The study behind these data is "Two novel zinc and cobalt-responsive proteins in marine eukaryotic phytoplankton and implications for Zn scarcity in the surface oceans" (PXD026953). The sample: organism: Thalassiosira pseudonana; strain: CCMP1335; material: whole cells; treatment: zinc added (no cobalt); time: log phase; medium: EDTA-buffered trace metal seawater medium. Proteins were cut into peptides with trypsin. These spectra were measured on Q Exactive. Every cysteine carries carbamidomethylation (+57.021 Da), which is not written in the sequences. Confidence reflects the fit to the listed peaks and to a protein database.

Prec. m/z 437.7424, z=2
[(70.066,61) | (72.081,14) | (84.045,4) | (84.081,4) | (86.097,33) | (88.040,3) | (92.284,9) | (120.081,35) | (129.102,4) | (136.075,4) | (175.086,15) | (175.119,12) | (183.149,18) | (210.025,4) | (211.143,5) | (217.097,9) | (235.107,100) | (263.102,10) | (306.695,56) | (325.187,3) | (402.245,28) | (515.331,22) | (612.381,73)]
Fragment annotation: 70.066: immonium P, 86.097: immonium L/I, 88.040: a1+, 120.081: immonium F, 175.119: y1+, 183.149: internal-PL-CO, 211.143: internal-PL, 235.107: a2+, 263.102: b2+, 306.695: y5++, 325.187: internal-PLN, 402.245: y3+, 515.331: y4+, 612.381: y5+
Ranking:
1. DFPLNIR (probable)
Formula: C40H63N11O11; Mass error: -0.7 ppm; Explained intensity: 87%; Bonds covered: 4 of 6; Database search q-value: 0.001; Source protein: Dual function enzyme: UDP-glucose 4-epimerase (GALE3, B8C6W7); Protein positions: 178-184